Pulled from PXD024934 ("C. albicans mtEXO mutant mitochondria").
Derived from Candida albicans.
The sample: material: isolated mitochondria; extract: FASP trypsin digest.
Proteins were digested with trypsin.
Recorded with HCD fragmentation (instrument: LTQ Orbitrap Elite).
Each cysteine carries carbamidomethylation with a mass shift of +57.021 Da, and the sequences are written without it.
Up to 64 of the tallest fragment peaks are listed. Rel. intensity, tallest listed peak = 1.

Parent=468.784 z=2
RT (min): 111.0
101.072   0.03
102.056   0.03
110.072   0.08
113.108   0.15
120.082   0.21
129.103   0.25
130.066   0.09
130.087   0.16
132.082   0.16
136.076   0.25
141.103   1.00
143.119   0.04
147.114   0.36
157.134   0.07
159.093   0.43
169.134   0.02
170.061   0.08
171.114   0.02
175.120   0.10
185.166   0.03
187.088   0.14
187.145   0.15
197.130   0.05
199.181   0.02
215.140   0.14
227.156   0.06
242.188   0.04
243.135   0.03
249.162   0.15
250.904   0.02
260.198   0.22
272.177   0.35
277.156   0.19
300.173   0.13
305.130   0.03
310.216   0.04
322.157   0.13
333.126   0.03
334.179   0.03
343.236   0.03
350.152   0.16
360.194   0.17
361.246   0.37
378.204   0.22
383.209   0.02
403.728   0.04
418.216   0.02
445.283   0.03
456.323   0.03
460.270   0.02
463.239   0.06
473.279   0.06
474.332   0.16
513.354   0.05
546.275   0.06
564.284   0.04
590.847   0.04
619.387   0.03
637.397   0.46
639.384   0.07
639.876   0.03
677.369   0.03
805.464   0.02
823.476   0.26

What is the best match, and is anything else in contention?
IWYLTLK, 0.99

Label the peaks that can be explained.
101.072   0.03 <unknown>
102.056   0.03 <unknown>
110.072   0.08 <unknown>
113.108   0.15 <unknown>
120.082   0.21 <unknown>
129.103   0.25 <y1-H2O>
130.066   0.09 <unknown>
130.087   0.16 <y1-NH3>
132.082   0.16 <unknown>
136.076   0.25 <Imm-Y>
141.103   1.00 <unknown>
143.119   0.04 <unknown>
147.114   0.36 <y1>
157.134   0.07 <unknown>
159.093   0.43 <Imm-W>
169.134   0.02 <unknown>
170.061   0.08 <unknown>
171.114   0.02 <unknown>
175.120   0.10 <unknown>
185.166   0.03 <unknown>
187.088   0.14 <unknown>
187.145   0.15 <LT-CO internal>
197.130   0.05 <LT-H2O internal>
199.181   0.02 <unknown>
215.140   0.14 <LT internal>
227.156   0.06 <unknown>
242.188   0.04 <y2-H2O>
243.135   0.03 <unknown>
249.162   0.15 <YL-CO internal>
250.904   0.02 <unknown>
260.198   0.22 <y2>
272.177   0.35 <a2>
277.156   0.19 <YL internal>
300.173   0.13 <b2>
305.130   0.03 <unknown>
310.216   0.04 <unknown>
322.157   0.13 <WY-CO internal>
333.126   0.03 <unknown>
334.179   0.03 <unknown>
343.236   0.03 <y3-H2O>
350.152   0.16 <WY internal>
360.194   0.17 <YLT-H2O internal>
361.246   0.37 <y3>
378.204   0.22 <YLT internal>
383.209   0.02 <unknown>
403.728   0.04 <y6-NH3^2>
418.216   0.02 <unknown>
445.283   0.03 <unknown>
456.323   0.03 <y4-H2O>
460.270   0.02 <precursor-NH3^2>
463.239   0.06 <b3>
473.279   0.06 <unknown>
474.332   0.16 <y4>
513.354   0.05 <unknown>
546.275   0.06 <unknown>
564.284   0.04 <WYLT internal>
590.847   0.04 <unknown>
619.387   0.03 <y5-H2O>
637.397   0.46 <y5>
639.384   0.07 <unknown>
639.876   0.03 <unknown>
677.369   0.03 <b5>
805.464   0.02 <y6-H2O>
823.476   0.26 <y6>

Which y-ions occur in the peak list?
y1, y2, y3, y4, y5 and y6.

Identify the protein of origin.
Large ribosomal subunit protein uL29m (MRPL4, Q59RP7), residues 95 to 101.